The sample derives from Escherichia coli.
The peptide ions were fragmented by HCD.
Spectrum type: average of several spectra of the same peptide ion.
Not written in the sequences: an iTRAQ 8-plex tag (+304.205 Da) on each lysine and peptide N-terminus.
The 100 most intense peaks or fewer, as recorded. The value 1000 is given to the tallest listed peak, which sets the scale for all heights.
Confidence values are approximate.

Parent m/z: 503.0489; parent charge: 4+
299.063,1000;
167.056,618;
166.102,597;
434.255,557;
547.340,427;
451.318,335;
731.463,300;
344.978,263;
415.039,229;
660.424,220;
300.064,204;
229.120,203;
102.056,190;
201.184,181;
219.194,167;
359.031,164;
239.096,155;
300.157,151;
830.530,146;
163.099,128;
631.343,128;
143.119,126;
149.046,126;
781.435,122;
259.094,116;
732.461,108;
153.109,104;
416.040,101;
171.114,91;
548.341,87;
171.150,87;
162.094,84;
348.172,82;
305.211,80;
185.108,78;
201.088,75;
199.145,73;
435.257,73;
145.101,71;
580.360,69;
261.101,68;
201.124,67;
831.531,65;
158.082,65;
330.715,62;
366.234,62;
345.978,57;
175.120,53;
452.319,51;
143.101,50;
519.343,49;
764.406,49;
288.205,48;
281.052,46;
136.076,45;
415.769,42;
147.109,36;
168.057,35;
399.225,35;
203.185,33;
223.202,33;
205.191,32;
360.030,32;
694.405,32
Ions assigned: 451.318: y1 +K; 580.360: y2 +E; 694.405: y3 +N; 781.435: y4 +S; 434.255: b1 +E; 547.340: b2 +I; 660.424: b3 +L; 731.463: b4 +A; 830.530: b5 +V; 764.406: y4-NH3; 519.343: a2; 300.157: int(VEA); 399.225: int(AVVE); 102.056: immonium E; 305.211: intact tag; 435.257: b1 M+1; 452.319: y1 M+1; 548.341: b2 M+1; 732.461: b4 M+1; 831.531: b5 M+1
Best hit: EILAVVEAVSNEK, probability 0.99
Modified residues: only the fixed ones; Bonds covered: 9 of 12; Source protein: Transcription termination/antitermination protein NusA (nusA, P0AFF6); Position in protein: 4-16; Order taken from the database: V6-V9